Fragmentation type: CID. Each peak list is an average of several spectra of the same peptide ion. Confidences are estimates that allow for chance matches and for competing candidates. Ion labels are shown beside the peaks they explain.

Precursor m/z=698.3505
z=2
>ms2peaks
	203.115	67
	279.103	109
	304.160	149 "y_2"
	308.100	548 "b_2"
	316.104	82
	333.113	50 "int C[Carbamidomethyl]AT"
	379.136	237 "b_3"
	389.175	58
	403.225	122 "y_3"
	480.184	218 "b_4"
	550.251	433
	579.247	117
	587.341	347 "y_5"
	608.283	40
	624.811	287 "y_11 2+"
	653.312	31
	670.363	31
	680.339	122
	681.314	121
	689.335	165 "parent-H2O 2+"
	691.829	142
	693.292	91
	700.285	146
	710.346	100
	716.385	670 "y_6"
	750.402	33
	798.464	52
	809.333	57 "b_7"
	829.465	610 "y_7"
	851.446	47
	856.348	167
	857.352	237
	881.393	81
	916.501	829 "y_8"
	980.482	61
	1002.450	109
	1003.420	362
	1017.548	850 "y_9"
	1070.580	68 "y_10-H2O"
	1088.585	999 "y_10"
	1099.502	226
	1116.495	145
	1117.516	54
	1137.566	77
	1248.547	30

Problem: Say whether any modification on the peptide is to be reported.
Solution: Yes: carbamidomethylation on C2.

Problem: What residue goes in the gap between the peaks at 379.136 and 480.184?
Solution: A gap of 101.048 fits threonine (T), residue mass 101.048.

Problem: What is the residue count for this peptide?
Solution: Length: 12 residues.

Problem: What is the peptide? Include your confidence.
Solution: FC[Carbamidomethyl]ATSLEALVER (firm)

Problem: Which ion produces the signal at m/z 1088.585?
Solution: That peak, m/z 1088.585, is y_10: the last 10 residues (ATSLEALVER), charge 1+.

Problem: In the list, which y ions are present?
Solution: y2, y3, y5, y6, y7, y8, y9, y10 and y11.

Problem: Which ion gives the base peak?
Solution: The ion y_10 gives the peak at m/z 1088.585; it corresponds to the last 10 residues (ATSLEALVER), charge 1+.